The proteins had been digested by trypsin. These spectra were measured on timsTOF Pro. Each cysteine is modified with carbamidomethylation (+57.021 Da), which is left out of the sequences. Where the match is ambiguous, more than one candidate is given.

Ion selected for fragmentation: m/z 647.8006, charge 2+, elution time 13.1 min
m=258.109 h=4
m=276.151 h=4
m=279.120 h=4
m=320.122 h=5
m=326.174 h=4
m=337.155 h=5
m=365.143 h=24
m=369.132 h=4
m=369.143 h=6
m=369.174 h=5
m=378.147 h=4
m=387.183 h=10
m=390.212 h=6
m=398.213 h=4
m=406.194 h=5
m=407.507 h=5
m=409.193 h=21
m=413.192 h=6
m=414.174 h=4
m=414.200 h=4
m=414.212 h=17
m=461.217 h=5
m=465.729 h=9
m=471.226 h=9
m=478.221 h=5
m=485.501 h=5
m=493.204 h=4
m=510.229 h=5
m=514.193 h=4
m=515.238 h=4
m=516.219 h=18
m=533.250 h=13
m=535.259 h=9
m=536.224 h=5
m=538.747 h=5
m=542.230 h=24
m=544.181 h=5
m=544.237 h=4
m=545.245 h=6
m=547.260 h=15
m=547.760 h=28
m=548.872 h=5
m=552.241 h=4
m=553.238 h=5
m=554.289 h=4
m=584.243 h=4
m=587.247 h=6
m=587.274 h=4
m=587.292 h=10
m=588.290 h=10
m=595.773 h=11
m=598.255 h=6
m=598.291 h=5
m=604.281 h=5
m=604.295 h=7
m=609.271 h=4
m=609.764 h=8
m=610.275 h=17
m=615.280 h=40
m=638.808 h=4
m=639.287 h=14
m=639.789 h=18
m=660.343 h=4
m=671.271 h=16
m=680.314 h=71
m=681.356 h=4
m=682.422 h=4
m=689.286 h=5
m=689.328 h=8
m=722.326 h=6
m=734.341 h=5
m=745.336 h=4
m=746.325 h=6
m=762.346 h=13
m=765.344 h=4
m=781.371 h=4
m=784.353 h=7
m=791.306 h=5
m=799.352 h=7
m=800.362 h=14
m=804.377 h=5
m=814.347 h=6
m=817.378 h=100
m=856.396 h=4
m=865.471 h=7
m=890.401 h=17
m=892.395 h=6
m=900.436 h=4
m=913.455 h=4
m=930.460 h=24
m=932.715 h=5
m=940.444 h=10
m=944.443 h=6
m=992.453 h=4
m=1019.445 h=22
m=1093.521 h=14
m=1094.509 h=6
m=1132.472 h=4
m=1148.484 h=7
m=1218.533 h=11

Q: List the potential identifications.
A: SNYLHFQEEK
ID confidence: 99%

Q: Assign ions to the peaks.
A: 276.151: y2+, 337.155: a3+, 365.143: b3+, 387.183: y3-H2O+, 398.213: internal-LHF, 409.193: y6++, 465.729: y7++, 478.221: b4+, 510.229: b8++, 515.238: y4-H2O+, 516.219: y4-NH3+, 533.250: y4+, 538.747: y8-NH3++, 542.230: internal-HFQE, 547.260: y8++, 595.773: y9-NH3++, 598.255: b5-NH3+, 604.295: y9++, 615.280: b5+, 638.808: parent-H2O++, 639.287: parent-NH3++, 639.789: parent-NH3++ 13C, 680.314: y5+, 745.336: b6-NH3+, 762.346: b6+, 799.352: y6-H2O+, 800.362: y6-NH3+, 817.378: y6+, 890.401: b7+, 930.460: y7+, 1019.445: b8+, 1093.521: y8+, 1148.484: b9+

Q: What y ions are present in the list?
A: y2, y4, y5, y6, y7, y8 and y9.

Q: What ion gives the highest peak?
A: The peak at m/z 817.378 belongs to y6+, i.e. the last 6 residues (HFQEEK), charge 1+.

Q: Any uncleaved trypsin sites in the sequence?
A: No site was missed.

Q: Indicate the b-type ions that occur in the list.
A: b3, b4, b5, b6, b7, b8 and b9.